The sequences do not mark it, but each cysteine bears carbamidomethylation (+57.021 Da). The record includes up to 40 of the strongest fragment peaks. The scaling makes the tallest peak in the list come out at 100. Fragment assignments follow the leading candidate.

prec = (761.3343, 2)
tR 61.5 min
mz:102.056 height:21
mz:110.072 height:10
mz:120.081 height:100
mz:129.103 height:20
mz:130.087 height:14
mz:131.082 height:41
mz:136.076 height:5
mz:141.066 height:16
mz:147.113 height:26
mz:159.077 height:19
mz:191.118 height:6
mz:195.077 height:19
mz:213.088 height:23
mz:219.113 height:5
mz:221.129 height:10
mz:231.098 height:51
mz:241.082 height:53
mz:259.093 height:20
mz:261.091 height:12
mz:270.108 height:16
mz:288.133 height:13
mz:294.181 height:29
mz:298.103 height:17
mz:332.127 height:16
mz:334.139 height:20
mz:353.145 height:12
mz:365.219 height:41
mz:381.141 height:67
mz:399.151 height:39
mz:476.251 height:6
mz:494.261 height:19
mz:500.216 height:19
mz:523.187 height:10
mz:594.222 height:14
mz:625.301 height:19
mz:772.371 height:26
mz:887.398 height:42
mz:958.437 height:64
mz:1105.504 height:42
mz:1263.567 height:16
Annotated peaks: {"102.056": "a1", "120.081": "F immonium", "129.103": "y1-H2O", "130.087": "y1-NH3", "131.082": "int. GT-CO", "141.066": "int. GT-H2O", "147.113": "y1", "159.077": "int. GT", "191.118": "int. FA-CO", "219.113": "int. FA", "231.098": "a2", "241.082": "b2-H2O", "259.093": "b2", "261.091": "int. ME", "294.181": "y2", "298.103": "b3-H2O", "332.127": "int. MEA", "334.139": "int. FAD", "365.219": "y3", "399.151": "b4-H2O", "476.251": "y4-H2O", "494.261": "y4", "523.187": "int. DFME", "625.301": "y5", "772.371": "y6", "887.398": "y7", "958.437": "y8", "1105.504": "y9", "1263.567": "y11"}
Match: EEGTFADFMEAFK
Match confidence: 99%
Modified residues: none | Formula: C69H96N14O23S | Calculated mass: 1520.6493 Da | Error: +3.1 ppm | Explained intensity: 80% | Observed mass: 1520.654 Da

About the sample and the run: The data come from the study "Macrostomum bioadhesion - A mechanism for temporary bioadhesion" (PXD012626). Sample species: Macrostomum lignano. Sample details: strain: DV1; material: tail tissue; extract: deglycosylated. Digestion was done with trypsin. MS/MS on Q Exactive, fragmentation by HCD.